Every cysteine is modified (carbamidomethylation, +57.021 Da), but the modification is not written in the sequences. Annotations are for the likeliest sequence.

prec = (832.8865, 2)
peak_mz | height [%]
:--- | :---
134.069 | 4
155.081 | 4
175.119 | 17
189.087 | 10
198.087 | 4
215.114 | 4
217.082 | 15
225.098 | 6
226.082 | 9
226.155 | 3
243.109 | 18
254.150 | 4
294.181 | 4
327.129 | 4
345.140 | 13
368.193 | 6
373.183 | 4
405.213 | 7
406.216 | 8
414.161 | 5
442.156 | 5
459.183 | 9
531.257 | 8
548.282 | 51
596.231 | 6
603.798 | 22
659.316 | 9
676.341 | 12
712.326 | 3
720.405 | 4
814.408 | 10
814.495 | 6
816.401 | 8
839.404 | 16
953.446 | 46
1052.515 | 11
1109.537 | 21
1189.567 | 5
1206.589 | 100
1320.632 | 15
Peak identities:
mz,ion
175.119,y1 +R
548.282,y4 +PFE
676.341,y5 +Q
839.404,y6 +Y
953.446,y7 +N
1052.515,y8 +V
1109.537,y9 +G
1206.589,y10 +P
603.798,y10^2+
1320.632,y11 +N
217.082,b2 +SE
345.140,b3 +Q
459.183,b4 +N
712.326,b7 +PGV
531.257,y4-17
659.316,y5-17
1189.567,y10-17
327.129,b3-18
442.156,b4-17
596.231,b6-17
189.087,a2
155.081,int. PG
215.114,int. QN-28
243.109,int. QN
254.150,int. PGV
368.193,int. NPGV
Candidate: SEQNPGVNYQPFER
Assignment confidence: almost certain
Molecular formula: C72H105N21O25; Precursor error: -0.4 ppm; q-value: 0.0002; Taxon: Dehalobacter restrictus; Neutral mass: 1663.758 Da; Order taken from the database: S1-E2, P11-E13

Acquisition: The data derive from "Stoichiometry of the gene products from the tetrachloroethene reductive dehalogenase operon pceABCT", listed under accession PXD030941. Sample organism: Dehalobacter restrictus. Cell-free extracts and soluble and membrane fractions from cultures grown on H2 with tetrachloroethene were analysed by discovery shotgun proteomics. These runs guided peptide selection for a targeted, heavy-peptide quantification. The protease used was trypsin. MS instrument: Orbitrap Exploris 480 | fragmentation: HCD.